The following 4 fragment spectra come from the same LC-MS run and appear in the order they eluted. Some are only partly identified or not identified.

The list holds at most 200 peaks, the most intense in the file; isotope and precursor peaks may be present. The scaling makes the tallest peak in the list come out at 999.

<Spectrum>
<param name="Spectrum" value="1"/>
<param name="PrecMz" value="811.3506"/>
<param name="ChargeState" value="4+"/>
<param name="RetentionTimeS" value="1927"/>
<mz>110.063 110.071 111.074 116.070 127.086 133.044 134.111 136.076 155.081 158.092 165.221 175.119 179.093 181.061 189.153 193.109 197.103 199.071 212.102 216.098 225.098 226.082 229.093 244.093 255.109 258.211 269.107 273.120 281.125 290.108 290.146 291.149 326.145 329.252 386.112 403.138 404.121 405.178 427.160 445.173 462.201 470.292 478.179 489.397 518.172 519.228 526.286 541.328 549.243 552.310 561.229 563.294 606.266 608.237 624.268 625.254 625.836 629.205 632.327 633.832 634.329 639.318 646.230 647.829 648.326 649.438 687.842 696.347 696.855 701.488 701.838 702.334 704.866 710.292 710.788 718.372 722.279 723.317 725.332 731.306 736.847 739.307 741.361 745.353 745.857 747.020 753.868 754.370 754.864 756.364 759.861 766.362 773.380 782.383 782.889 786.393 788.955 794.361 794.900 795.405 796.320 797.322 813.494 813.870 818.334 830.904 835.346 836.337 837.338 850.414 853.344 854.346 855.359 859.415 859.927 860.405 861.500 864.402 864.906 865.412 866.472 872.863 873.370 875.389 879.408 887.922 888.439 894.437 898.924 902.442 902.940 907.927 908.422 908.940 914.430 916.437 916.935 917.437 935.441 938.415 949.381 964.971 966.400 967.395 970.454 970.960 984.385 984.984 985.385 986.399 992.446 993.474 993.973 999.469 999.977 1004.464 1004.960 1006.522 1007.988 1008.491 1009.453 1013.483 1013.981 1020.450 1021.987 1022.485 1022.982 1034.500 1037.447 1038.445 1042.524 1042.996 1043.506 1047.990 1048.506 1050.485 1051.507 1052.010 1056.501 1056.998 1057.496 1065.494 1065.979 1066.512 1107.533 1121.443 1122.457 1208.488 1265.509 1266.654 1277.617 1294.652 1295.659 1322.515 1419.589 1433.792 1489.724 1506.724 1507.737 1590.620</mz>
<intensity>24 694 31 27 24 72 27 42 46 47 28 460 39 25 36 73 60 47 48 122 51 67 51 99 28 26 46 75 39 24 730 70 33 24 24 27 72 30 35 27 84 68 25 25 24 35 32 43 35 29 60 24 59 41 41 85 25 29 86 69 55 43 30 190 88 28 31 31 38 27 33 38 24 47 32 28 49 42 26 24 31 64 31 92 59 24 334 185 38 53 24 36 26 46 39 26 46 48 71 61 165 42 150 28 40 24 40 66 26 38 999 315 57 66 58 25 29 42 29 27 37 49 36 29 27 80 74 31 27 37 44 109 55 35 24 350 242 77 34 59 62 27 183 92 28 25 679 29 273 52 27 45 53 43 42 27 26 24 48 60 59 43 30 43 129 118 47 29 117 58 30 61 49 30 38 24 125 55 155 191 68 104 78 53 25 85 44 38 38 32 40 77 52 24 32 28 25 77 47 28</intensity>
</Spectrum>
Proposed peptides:
  NEC[Carbamidomethyl]NQC[Carbamidomethyl]K[Dimethyl]APK[Dimethyl]PDGPGGGPGGSHMGGNYGDDR	more likely than not, 80%
Fragment annotation:
175.12 y1 +R
290.15 y2 +D
405.18 y3 +D
462.20 y4 +G
625.25 y5 +Y
739.31 y6 +N
796.32 y7 +G
853.34 y8 +G
984.39 y9 +M
1121.44 y10 +H
561.23 y10²⁺
1208.49 y11 +S
1265.51 y12 +G
1322.52 y13 +G
1419.59 y14 +P
710.29 y14²⁺
1590.62 y17 +GGG
872.86 y19²⁺ +GP
244.09 b2 +NE
404.12 b3 +C[Carbamidomethyl]
518.17 b4 +N
646.23 b5 +Q
519.23 b13³⁺
158.09 y1-NH3
273.12 y2-NH3
445.17 y4-NH3
608.24 y5-NH3
722.28 y6-NH3
835.35 y8-H2O
226.08 b2-H2O
386.11 b3-H2O
629.21 b5-NH3
875.39 b16-NH3²⁺
1009.45 b20-NH3²⁺
216.10 a2
127.09 GP-CO internal
155.08 GP internal
197.10 SH-CO internal
212.10 GPG internal
225.10 SH internal
229.09 GGN internal
269.11 HM internal
403.14 C[Carbamidomethyl]NQ internal
110.07 Imm-H
133.04 Imm-C(cam)
136.08 Imm-Y
111.07 Imm-H iso1
291.15 y2 iso1
710.79 y14²⁺ iso1
797.32 y7 iso1
854.35 y8 iso1
873.37 y19²⁺ iso1
985.39 y9 iso1

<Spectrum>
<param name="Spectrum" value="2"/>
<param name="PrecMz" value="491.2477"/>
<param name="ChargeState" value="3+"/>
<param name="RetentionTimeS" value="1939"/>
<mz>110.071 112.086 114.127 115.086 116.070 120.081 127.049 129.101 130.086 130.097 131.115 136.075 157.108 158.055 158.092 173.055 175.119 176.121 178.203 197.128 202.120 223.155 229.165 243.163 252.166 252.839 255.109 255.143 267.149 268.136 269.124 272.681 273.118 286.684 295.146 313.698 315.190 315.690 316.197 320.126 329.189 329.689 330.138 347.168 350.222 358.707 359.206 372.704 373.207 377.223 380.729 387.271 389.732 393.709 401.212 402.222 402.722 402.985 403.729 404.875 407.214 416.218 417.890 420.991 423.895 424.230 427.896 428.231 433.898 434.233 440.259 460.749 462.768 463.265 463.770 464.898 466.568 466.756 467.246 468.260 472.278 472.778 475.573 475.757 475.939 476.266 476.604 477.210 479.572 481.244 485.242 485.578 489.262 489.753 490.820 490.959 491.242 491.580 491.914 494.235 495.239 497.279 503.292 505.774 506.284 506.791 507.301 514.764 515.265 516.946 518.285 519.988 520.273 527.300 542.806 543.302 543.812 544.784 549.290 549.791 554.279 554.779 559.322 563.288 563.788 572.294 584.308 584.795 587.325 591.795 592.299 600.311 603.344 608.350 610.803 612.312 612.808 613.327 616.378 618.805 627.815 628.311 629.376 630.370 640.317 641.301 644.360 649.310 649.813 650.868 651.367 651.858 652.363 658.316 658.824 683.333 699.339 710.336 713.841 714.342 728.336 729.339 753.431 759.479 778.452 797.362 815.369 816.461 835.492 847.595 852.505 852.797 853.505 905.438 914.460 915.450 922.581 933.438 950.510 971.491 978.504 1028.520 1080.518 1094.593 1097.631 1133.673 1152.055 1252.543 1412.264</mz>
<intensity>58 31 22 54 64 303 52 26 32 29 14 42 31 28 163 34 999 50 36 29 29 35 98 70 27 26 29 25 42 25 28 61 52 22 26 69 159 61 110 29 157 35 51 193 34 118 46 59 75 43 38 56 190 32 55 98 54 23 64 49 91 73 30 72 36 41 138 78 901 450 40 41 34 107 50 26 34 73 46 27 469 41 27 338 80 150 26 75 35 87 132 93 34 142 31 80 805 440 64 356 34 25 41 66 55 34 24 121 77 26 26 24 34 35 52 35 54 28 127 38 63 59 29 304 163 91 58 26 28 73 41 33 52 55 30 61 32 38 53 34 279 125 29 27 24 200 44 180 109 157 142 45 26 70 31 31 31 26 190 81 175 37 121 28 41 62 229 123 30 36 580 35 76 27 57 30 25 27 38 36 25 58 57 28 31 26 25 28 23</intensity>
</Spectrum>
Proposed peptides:
  GDSR[Dimethyl]GK[Dimethyl]SSFFGDR	highly likely, 85%
Mods: dimethylation on R4 and dimethylation on K6
Calculated mass: 1470.7215 Da
Backbone bonds with an ion: 10 of 12
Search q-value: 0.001
Fragment annotation:
175.12 y1 +R
347.17 y3 +GD
494.24 y4 +F
641.30 y5 +F
728.34 y6 +S
815.37 y7 +S
971.49 y8 +K[Dimethyl]
1028.52 y9 +G
514.76 y9²⁺
433.90 y11³⁺ +SR[Dimethyl]
173.06 b2 +GD
329.19 b6²⁺
372.70 b7²⁺ +S
416.22 b8²⁺ +S
978.50 b9 +F
563.29 b10²⁺ +F
591.80 b11²⁺ +G
649.31 b12²⁺ +D
157.11 y1-H2O
158.09 y1-NH3
273.12 y2-NH3
330.14 y3-NH3
477.21 y4-NH3
710.34 y6-H2O
797.36 y7-H2O
699.34 y12-NH3²⁺
407.21 b8-H2O²⁺
481.24 b9-NH3²⁺
554.28 b10-H2O²⁺
640.32 b12-H2O²⁺
950.51 a9
485.24 precursor-H2O³⁺
320.13 FGD internal
112.09 Imm-R-NH3
120.08 Imm-F
176.12 y1 iso1
329.69 b6²⁺ iso1
434.23 y11³⁺ iso1
485.58 precursor-H2O³⁺ iso1
495.24 y4 iso1
515.27 y9²⁺ iso1
554.78 b10-H2O²⁺ iso1
563.79 b10²⁺ iso1
592.30 b11²⁺ iso1
649.81 b12²⁺ iso1
729.34 y6 iso1

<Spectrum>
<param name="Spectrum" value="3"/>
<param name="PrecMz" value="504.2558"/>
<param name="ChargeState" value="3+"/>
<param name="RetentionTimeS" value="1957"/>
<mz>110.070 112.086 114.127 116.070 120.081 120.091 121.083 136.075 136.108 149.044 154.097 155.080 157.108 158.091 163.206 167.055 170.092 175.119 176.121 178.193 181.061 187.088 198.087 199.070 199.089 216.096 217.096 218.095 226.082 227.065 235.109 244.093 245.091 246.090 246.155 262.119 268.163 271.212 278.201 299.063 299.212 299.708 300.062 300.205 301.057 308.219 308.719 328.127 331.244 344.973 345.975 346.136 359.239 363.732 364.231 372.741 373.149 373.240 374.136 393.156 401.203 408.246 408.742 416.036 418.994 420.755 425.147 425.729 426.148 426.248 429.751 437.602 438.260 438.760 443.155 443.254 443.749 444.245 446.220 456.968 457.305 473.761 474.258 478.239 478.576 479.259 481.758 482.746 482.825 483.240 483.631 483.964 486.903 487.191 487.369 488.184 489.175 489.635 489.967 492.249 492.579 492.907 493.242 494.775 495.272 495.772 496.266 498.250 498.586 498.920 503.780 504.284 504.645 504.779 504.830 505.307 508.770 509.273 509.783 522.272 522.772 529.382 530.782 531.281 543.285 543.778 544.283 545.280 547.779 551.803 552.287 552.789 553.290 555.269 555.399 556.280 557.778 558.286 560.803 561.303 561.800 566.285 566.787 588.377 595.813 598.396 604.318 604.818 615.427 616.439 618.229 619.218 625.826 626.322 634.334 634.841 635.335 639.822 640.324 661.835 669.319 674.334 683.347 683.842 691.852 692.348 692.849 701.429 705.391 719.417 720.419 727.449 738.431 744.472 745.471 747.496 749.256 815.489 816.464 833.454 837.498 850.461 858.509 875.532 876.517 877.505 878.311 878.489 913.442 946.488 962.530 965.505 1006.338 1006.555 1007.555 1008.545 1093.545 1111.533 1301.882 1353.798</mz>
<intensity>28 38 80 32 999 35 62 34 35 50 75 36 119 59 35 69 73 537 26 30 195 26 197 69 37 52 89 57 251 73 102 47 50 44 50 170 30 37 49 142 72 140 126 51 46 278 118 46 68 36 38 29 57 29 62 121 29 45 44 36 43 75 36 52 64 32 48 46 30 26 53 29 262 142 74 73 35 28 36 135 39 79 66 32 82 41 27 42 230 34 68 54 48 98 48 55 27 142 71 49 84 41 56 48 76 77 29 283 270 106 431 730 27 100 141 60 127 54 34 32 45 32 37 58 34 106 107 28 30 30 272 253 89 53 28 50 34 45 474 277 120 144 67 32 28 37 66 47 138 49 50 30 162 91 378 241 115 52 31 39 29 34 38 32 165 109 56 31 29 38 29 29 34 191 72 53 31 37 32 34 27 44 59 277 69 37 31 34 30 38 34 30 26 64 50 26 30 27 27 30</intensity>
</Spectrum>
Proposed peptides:
  QDFNMMEQK[Dimethyl]K[Dimethyl]R	highly likely, 90%
Mods: dimethylation on K9 and dimethylation on K10
Calculated mass: 1509.7432 Da
Backbone bonds with an ion: 10 of 10
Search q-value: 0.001
Fragment annotation:
175.12 y1 +R
331.24 y2 +K[Dimethyl]
487.37 y3 +K[Dimethyl]
615.43 y4 +Q
308.22 y4²⁺
744.47 y5 +E
372.74 y5²⁺
438.26 y6²⁺ +M
1006.56 y7 +M
560.80 y8²⁺ +N
634.33 y9²⁺ +F
691.85 y10²⁺ +D
244.09 b2 +QD
157.11 y1-H2O
158.09 y1-NH3
598.40 y4-NH3
299.71 y4-NH3²⁺
727.45 y5-NH3
363.73 y5-H2O²⁺
364.23 y5-NH3²⁺
429.75 y6-NH3²⁺
494.78 y7-H2O²⁺
495.27 y7-NH3²⁺
551.80 y8-H2O²⁺
552.29 y8-NH3²⁺
625.83 y9-NH3²⁺
226.08 b2-H2O
227.07 b2-NH3
373.15 b3-H2O
374.14 b3-NH3
487.19 b4-H2O
488.18 b4-NH3
618.23 b5-H2O
619.22 b5-NH3
878.31 b7-H2O
216.10 a2
498.25 precursor-H2O³⁺
218.10 NM-CO internal
246.09 NM internal
262.12 FN internal
393.16 FNM internal
112.09 Imm-R-NH3
120.08 Imm-F
121.08 Imm-F iso1
176.12 y1 iso1
308.72 y4²⁺ iso1
373.24 y5²⁺ iso1
438.76 y6²⁺ iso1
495.77 y7-NH3²⁺ iso1
498.59 precursor-H2O³⁺ iso1
498.92 precursor-H2O³⁺ iso2
552.79 y8-NH3²⁺ iso1
553.29 y8-NH3²⁺ iso2
561.30 y8²⁺ iso1
561.80 y8²⁺ iso2
626.32 y9-NH3²⁺ iso1
634.84 y9²⁺ iso1
692.35 y10²⁺ iso1
692.85 y10²⁺ iso2
745.47 y5 iso1
1007.56 y7 iso1

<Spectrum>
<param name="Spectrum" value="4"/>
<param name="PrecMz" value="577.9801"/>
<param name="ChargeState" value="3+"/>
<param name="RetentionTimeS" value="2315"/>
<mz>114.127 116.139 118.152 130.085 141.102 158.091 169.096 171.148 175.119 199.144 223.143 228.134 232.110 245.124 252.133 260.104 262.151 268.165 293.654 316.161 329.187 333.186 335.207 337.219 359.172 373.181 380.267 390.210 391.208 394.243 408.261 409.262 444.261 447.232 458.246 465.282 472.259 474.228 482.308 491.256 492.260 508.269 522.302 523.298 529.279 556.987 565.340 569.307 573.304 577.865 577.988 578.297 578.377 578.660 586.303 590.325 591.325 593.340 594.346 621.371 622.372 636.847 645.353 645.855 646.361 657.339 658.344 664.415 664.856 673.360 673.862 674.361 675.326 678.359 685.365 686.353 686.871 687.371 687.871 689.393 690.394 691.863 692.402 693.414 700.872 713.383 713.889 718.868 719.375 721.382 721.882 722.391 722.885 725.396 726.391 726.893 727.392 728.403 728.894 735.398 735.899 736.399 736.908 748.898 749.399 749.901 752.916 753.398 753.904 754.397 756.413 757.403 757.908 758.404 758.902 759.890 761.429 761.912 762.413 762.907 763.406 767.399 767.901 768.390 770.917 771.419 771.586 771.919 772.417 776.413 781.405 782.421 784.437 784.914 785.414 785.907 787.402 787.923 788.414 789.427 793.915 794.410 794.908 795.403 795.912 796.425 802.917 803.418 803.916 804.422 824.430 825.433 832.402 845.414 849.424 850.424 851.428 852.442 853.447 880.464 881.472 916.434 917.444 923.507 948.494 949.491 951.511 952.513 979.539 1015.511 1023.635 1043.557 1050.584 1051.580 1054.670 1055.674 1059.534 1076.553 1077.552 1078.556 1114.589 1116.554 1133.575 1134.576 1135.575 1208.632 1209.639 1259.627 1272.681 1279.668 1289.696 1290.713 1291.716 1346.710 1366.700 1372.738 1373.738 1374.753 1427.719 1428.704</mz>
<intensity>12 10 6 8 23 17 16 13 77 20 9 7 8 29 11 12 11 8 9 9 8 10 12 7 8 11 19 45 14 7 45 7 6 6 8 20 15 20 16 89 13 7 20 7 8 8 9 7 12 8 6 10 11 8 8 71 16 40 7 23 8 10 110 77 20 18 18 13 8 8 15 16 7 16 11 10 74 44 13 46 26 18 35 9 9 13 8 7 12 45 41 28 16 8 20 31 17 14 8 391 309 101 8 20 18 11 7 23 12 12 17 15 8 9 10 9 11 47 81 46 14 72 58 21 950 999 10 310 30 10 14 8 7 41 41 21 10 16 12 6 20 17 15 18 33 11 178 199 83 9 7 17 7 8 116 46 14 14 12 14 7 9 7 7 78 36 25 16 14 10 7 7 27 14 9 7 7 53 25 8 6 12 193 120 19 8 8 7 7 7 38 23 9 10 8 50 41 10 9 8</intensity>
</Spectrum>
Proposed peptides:
  [Dimethyl]-VAPM[Oxidation]K[Dimethyl]GQVC[Carbamidomethyl]VVTGASR	highly likely, 90%
Mods: dimethylation on the N-terminus, oxidation on M4, dimethylation on K5 and carbamidomethylation on C9
Calculated mass: 1730.9171 Da
Backbone bonds with an ion: 15 of 15
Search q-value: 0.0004
Fragment annotation:
175.12 y1 +R
262.15 y2 +S
333.19 y3 +A
390.21 y4 +G
491.26 y5 +T
590.33 y6 +V
689.39 y7 +V
849.42 y8 +C[Carbamidomethyl]
948.49 y9 +V
1076.55 y10 +Q
1133.58 y11 +G
1289.70 y12 +K[Dimethyl]
645.35 y12²⁺
718.87 y13²⁺ +M[Oxidation]
767.40 y14²⁺ +P
802.92 y15²⁺ +A
199.14 b2 +[Dimethyl]-VA
784.44 b7
158.09 y1-NH3
245.12 y2-NH3
316.16 y3-NH3
373.18 y4-NH3
474.23 y5-NH3
573.30 y6-NH3
832.40 y8-NH3
1059.53 y10-NH3
1116.55 y11-NH3
1272.68 y12-NH3
1372.74 y13-CH4SO
686.87 y13-CH4SO²⁺
735.40 y14-CH4SO²⁺
770.92 y15-CH4SO²⁺
793.92 y15-H2O²⁺
979.54 b9-CH4SO
691.86 b13-NH3²⁺
726.89 b14-H2O²⁺
171.15 a2
359.17 VC[Carbamidomethyl]V internal
458.25 PM[Oxidation]K[Dimethyl]G internal
472.26 APM[Oxidation]K[Dimethyl] internal
586.30 PM[Oxidation]K[Dimethyl]GQ internal
685.37 PM[Oxidation]K[Dimethyl]GQV internal
492.26 y5 iso1
591.33 y6 iso1
645.86 y12²⁺ iso1
646.36 y12²⁺ iso2
687.37 y13-CH4SO²⁺ iso1
687.87 y13-CH4SO²⁺ iso2
690.39 y7 iso1
719.38 y13²⁺ iso1
727.39 b14-H2O²⁺ iso1
735.90 y14-CH4SO²⁺ iso1
736.40 y14-CH4SO²⁺ iso2
767.90 y14²⁺ iso1
771.42 y15-CH4SO²⁺ iso1
771.92 y15-CH4SO²⁺ iso2
772.42 y15-CH4SO²⁺ iso3
794.41 y15-H2O²⁺ iso1
794.91 y15-H2O²⁺ iso2
795.40 y15-H2O²⁺ iso3
803.42 y15²⁺ iso1
803.92 y15²⁺ iso2
804.42 y15²⁺ iso3
850.42 y8 iso1
851.43 y8 iso2
949.49 y9 iso1
1077.55 y10 iso1
1078.56 y10 iso2
1134.58 y11 iso1
1135.58 y11 iso2
1373.74 y13-CH4SO iso1

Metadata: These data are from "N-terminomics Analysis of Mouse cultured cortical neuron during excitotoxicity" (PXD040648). The biological source of the sample is Mus musculus. Sample conditions: strain: C57BL/6; material: primary cortical neurons (embryonic, 7 days in vitro); medium: neurobasal medium with B27; extract: N-terminal peptide enrichment (TAILS); fraction: fraction 2. The digesting enzyme was trypsin. Data were collected with HCD fragmentation on LTQ Orbitrap.